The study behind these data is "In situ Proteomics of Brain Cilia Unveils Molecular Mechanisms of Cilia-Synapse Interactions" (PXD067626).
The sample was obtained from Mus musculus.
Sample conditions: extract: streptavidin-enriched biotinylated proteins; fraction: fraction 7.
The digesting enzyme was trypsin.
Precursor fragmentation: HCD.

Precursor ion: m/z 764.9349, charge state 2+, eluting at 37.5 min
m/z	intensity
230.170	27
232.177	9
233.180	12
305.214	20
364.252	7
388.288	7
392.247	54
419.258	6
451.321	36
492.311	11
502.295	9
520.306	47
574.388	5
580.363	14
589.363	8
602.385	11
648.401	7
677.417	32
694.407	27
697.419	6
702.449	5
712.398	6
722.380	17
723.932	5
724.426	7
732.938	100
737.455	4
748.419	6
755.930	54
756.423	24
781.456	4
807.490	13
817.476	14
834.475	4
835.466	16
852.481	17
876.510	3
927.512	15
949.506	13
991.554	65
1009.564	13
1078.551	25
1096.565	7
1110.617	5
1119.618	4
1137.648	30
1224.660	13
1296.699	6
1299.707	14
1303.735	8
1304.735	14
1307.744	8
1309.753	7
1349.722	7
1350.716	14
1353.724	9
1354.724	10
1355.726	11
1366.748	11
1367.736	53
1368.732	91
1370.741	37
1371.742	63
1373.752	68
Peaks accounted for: 451.321 (y1 +K(tmtpro)); 712.398 (y3 +M(ox)N); 1110.617 (y7); 419.258 (b1 +(tmtpro)-N); 589.363 (b3 +GL); 702.449 (b4 +L); 817.476 (b5 +D); 1078.551 (b7 +M(ox)N); 648.401 (y3-CH4SO); 876.510 (y5-CH4SO); 732.938 (precursor-CH4SO++); 755.930 (precursor-H2O++); 756.423 (precursor-NH3++); 305.214 (whole tag)
Putative peptide: (tmtpro)-NGLLDM(ox)NK(tmtpro)
Confidence in the match: 75%
Observed mass: 1527.855 Da